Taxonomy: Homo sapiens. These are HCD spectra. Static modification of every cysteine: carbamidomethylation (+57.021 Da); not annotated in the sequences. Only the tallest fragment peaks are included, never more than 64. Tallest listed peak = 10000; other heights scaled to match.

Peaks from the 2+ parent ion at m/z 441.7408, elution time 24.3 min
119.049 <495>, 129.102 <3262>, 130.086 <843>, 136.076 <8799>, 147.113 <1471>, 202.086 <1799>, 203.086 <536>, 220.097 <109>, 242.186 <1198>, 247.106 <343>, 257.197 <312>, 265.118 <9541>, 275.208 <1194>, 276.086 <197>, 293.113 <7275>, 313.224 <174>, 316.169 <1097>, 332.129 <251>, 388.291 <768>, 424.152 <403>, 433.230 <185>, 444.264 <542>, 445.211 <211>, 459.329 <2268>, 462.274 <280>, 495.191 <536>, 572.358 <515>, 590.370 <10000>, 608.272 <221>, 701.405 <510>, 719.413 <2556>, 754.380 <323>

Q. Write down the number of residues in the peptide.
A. 7 residues in total.

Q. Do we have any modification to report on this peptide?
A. No, there is none to report.

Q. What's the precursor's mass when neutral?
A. Mass (neutral) 881.467 Da, computed as (m/z − 1.00728) × 2.

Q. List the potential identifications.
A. YEMALKK
Confidence in the match: 0.99

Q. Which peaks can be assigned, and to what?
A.
y_1	147.113
y_2	275.208
y_3	388.291
y_4	459.329
y_5	590.370
y_6	719.413
b_2	293.113
b_3	424.152
b_4	495.191
b_5	608.272
y_1-H2O	129.102
y_1-NH3	130.086
y_2-H2O	257.197
y_6-H2O	701.405
a_2	265.118
precursor-NH3^2	433.230
MA internal	203.086
LK internal	242.186
ALK internal	313.224
MAL internal	316.169
EMA internal	332.129
MALK internal	444.264
EMAL internal	445.211
imm. Y	136.076

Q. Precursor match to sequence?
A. Theory gives m/z 441.7413; the error is then -1.2 ppm.

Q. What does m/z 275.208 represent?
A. m/z 275.208 is identified as y_2, representing the last 2 residues (KK), charge 1+.